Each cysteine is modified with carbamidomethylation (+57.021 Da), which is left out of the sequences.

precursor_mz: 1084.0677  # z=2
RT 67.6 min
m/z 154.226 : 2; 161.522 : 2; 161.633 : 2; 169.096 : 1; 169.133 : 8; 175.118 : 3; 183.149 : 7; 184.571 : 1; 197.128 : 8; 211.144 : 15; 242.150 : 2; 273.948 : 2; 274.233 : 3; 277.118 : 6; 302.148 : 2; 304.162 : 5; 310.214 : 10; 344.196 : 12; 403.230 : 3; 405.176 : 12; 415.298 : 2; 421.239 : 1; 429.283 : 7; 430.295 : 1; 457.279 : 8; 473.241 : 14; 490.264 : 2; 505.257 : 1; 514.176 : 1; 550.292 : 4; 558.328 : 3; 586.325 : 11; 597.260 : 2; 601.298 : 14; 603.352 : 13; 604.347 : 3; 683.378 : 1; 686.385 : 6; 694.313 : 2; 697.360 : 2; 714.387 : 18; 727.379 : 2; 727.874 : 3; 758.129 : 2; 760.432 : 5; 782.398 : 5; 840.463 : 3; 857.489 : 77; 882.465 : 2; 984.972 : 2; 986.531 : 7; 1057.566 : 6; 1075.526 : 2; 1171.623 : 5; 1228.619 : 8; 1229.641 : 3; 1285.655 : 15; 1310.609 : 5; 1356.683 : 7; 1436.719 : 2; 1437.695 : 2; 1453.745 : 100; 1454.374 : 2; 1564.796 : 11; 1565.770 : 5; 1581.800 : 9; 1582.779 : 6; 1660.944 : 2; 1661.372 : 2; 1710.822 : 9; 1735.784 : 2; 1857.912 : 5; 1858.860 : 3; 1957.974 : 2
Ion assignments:
* 175.118 = y1 +R
* 304.162 = y2 +E
* 403.230 = y3 +V
* 550.292 = y4 +F
* 760.432 = y6 +PL
* 857.489 = y7 +P
* 986.531 = y8 +E
* 1057.566 = y9 +A
* 1171.623 = y10 +N
* 1228.619 = y11 +G
* 1285.655 = y12 +G
* 1356.683 = y13 +A
* 1453.745 = y14 +P
* 727.379 = y14^2
* 1581.800 = y15 +Q
* 1710.822 = y16 +E
* 1857.912 = y17 +F
* 211.144 = b2 +LP
* 310.214 = b3 +V
* 457.279 = b4 +F
* 586.325 = b5 +E
* 714.387 = b6 +Q
* 882.465 = b8 +PA
* 840.463 = y7-NH3
* 1436.719 = y14-NH3
* 1564.796 = y15-NH3
* 782.398 = y15-H2O^2
* 697.360 = b6-NH3
* 183.149 = a2
* 429.283 = a4
* 558.328 = a5
* 686.385 = a6
* 169.096 = internal PA
* 169.133 = internal PV-CO
* 197.128 = internal PV
* 277.118 = internal FE
* 344.196 = internal PVF
* 405.176 = internal FEQ
* 473.241 = internal PVFE
* 601.298 = internal PVFEQ
* 683.378 = internal PPLFVE
* 727.874 = y14^2 iso1
Candidate: LPVFEQPAGGNAEPPLFVER, 0.99
Modifications: none
Elemental formula: C100H151N25O29
Calculated mass: 2166.1110 Da
Precursor mass error: +4.6 ppm
Bond coverage: 17 of 19
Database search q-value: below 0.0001
Protein match: Titin (sls, M9PGY4)
Protein positions: 16805-16824
Measured neutral mass: 2166.121 Da

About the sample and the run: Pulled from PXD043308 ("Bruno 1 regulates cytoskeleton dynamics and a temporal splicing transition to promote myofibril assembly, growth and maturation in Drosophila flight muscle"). The analysed material came from Drosophila melanogaster. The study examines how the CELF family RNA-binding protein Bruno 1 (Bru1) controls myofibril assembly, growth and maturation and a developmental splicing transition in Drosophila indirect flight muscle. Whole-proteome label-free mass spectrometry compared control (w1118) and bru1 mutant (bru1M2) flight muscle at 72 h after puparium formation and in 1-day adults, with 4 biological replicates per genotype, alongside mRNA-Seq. Conditions of this sample: material: flight muscle. Cleavage enzyme: trypsin. Fragment spectra were generated by HCD and measured on Q Exactive HF.